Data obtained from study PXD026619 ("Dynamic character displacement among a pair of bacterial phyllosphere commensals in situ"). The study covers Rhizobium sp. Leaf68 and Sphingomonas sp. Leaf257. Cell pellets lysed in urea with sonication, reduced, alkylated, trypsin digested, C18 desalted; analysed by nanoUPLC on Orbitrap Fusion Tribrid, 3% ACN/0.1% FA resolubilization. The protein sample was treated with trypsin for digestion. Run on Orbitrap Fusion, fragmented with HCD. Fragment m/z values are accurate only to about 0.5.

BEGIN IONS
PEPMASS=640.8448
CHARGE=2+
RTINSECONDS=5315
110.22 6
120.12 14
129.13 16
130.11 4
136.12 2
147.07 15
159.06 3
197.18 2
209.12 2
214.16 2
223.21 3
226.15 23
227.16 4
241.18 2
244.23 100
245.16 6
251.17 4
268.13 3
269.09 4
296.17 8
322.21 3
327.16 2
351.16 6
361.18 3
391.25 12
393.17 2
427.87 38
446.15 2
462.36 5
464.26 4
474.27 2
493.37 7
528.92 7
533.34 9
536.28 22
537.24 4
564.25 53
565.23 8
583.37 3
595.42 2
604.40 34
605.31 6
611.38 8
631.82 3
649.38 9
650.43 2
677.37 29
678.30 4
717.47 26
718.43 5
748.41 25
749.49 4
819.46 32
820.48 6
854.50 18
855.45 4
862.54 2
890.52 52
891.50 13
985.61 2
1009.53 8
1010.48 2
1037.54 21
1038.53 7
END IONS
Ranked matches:
  (pyro)-QLAMHIAAAFPK	0.99
Mods: cyclisation to pyroglutamate on the N-terminus
Formula: C60H93N15O14S
Precursor mass error: +0.3 ppm
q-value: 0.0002
Measured neutral mass: 1279.675 Da
Matched peaks: {"y2": 244.23, "b5": 564.25, "b9": 890.52, "y8^2+": 427.87, "y6": 604.40, "b8": 819.46, "b6": 677.37, "y7": 717.47, "b7": 748.41, "y2-H2O": 226.15, "a5": 536.28, "b10": 1037.54, "y8": 854.50, "y1-H2O": 129.13, "y1": 147.07, "immonium F": 120.12, "b9 iso1": 891.50, "y3": 391.25, "y5": 533.34, "a6": 649.38, "b3": 296.17, "b5 iso1": 565.23, "a10": 1009.53, "y9^2+": 493.37, "y10^2+": 528.92, "y6 iso1": 605.31, "b8 iso1": 820.48, "immonium H": 110.22, "y7 iso1": 718.43, "y4": 462.36, "b7 iso1": 749.49, "y8 iso1": 855.45, "b6 iso1": 678.30, "prec-H2O^2+": 631.82, "a3": 268.13, "a2": 197.18}